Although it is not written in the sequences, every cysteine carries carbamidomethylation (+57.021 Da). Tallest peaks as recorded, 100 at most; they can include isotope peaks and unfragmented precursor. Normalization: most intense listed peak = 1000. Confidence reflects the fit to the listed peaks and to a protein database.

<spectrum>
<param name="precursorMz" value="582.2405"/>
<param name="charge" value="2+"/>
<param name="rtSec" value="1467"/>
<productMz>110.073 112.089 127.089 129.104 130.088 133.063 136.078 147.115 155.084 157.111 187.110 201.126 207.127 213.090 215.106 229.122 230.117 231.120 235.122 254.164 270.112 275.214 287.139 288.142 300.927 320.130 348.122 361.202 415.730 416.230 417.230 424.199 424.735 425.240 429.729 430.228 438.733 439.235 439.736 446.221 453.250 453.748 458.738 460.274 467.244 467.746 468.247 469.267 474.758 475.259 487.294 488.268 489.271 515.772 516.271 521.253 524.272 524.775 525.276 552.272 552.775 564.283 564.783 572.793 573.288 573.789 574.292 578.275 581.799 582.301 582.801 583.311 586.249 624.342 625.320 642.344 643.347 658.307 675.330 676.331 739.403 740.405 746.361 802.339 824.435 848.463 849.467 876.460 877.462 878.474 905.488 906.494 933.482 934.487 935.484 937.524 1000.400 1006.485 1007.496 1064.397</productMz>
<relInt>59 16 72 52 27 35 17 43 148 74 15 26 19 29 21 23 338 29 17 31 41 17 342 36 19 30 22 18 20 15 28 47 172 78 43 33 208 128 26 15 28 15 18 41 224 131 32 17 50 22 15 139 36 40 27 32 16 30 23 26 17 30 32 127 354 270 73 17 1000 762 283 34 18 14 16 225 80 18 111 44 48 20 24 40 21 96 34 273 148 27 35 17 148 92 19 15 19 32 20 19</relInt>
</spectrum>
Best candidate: VDM[Oxidation]SEYM[Oxidation]EK
How sure: strong
Modifications: oxidation on M3 and oxidation on M7 | Chemical formula: C47H74N10O20S2 | Share of listed intensity explained: 3% | Bonds covered: 4 of 8 | Precursor neutral mass: 1162.466 Da | Order not shown by the fragments: S4-E8
Matched peaks: y1-H2O = 129.10, y1 = 147.12, y6 = 802.34, y1-NH3 = 130.09, b2 = 215.11, y8-CH4SO = 1000.40, y8 = 1064.40, immonium Y = 136.08, a2 = 187.11

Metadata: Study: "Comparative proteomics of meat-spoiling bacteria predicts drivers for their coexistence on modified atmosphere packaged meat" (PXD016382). Sample conditions: material: bacterial cells; medium: meat simulation medium; time: exponential growth phase. Proteins were digested with trypsin. Mass spectrometer Q Exactive HF-X, fragmentation HCD.